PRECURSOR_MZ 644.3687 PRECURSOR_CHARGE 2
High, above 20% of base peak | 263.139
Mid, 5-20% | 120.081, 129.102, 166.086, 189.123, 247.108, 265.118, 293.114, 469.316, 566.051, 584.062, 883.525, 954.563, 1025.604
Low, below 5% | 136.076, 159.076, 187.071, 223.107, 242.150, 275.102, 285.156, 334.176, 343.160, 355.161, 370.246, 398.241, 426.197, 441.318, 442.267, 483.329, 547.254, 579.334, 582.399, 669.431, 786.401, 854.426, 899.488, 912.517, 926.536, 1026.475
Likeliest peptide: VKGAIISVDAAPF
Confidence: 0.99
PTMs: none
Monoisotopic mass: 1286.7234 Da
Cleavages seen: 7 of 12
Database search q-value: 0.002
Precursor neutral mass: 1286.723 Da
Residues whose order the peaks leave open: V1-I5, V8-D9
Fragment assignments: 263.139 (y2), 166.086 (y1), 120.081 (Imm-F), 1025.604 (b11), 469.316 (b5), 883.525 (b9), 954.563 (b10), 242.150 (GAI internal), 582.399 (b6), 159.076 (DA-CO internal), 334.176 (y3), 187.071 (DA internal), 441.318 (a5), 370.246 (KGAI internal), 442.267 (b9++), 355.161 (DAAP internal), 669.431 (b7)

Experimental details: The biological source of the sample is Caenorhabditis elegans. Sample details: strain: syp-4::ha(ie29); gfp::cosa-1(meIs8); genotype: HA-tagged SYP-4, GFP-tagged COSA-1; material: meiotic nuclei from germline; time: young adult (48 hours after L1); medium: peptone-enriched nematode growth medium with E. coli OP50; treatment: bait: anti-HA antibody (SYP-4::HA); extract: anti-HA immunoprecipitation, in-gel digestion. The proteins were cleaved with chymotrypsin.